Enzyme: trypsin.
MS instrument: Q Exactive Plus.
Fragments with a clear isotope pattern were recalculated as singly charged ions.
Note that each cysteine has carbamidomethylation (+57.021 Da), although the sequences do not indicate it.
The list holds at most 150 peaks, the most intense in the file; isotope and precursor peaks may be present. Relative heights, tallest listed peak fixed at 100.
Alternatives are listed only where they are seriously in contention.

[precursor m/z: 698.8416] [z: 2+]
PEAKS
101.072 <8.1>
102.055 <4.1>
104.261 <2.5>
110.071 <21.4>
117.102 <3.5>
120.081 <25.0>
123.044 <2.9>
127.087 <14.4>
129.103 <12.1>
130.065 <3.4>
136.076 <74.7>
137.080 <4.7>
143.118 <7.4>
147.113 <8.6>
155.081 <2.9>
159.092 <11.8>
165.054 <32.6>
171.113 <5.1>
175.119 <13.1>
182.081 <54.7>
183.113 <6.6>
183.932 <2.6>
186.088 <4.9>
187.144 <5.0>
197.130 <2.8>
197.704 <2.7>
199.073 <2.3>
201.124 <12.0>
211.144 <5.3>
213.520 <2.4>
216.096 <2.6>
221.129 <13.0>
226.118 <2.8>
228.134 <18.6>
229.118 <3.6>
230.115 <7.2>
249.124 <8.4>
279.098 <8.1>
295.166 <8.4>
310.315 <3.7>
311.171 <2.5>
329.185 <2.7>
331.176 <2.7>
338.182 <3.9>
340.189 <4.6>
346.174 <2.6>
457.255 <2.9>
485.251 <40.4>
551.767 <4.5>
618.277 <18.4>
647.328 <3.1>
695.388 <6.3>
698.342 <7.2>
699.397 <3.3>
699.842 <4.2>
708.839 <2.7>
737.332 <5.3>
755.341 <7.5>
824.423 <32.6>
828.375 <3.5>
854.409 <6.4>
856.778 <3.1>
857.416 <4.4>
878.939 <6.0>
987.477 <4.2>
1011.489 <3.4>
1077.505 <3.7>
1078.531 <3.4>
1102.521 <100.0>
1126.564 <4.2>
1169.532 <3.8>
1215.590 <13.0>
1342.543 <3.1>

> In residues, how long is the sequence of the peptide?
Residue count: 11.

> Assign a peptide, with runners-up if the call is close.
TFVHPLEYDLY
Confidence: 99%

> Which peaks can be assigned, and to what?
{"102.055": "immonium E", "110.071": "immonium H", "120.081": "immonium F", "136.076": "immonium Y", "137.080": "immonium Y isotope", "182.081": "y1+", "201.124": "internal DL-CO", "211.144": "internal PL", "221.129": "a2+", "229.118": "internal DL", "249.124": "b2+", "279.098": "internal YD", "295.166": "y2+", "340.189": "internal PLE", "457.255": "a4+", "485.251": "b4+", "551.767": "b9++", "618.277": "internal PLEYD", "695.388": "b6+", "824.423": "b7+", "1102.521": "b9+"}

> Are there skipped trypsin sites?
No missed cleavages.

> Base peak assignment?
m/z: 1102.521 | Ion: b9+ | Description: the first 9 residues (TFVHPLEYD), charge 1+